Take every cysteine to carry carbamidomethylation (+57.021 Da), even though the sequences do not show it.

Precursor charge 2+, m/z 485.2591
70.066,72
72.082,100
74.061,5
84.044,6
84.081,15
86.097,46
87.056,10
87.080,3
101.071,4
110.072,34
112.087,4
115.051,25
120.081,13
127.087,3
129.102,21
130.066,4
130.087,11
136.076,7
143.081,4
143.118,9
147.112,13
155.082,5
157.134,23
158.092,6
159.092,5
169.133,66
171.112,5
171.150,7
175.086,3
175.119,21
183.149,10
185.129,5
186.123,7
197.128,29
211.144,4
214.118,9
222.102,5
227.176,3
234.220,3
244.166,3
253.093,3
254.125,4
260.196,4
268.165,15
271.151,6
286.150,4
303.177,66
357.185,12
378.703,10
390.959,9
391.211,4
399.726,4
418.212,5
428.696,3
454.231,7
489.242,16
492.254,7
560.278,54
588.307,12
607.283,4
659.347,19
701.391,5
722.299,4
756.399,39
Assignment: [Carbamyl]-AVPVAADQR, high, 99%
Intensity explained: 64%
Backbone bonds with an ion: 7 of 8
Protein match: Tenascin-X (TNXB, P22105)
Species: Homo sapiens
Measured neutral mass: 968.504 Da
Residues whose order the peaks leave open: A6-D7
Marked peaks: 70.07 Imm-P, 72.08 Imm-V, 84.04 Imm-Q-17, 87.06 a1, 101.07 Imm-Q, 112.09 Imm-R-17, 115.05 b1, 143.08 int AA, 143.12 int VA-28, 158.09 y1-17, 169.13 int VP-28, 171.11 int VA, 175.12 y1, 186.12 a2, 197.13 int VP, 214.12 b2, 268.17 int PVA, 286.15 y2-17, 303.18 y2, 378.70 y7^2, 454.23 int PVAAD, 489.24 y4, 560.28 y5, 659.35 y6, 756.40 y7

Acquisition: Sample: Homo sapiens. Recorded for this sample: material: lung tissue; clinical group: adjacent non-tumor lung; method: label-free LC-MS/MS, Q Exactive, basic reversed-phase fractionation; fraction: bRPLC fraction 11. Proteolysis: trypsin. Fragmentation mode: HCD.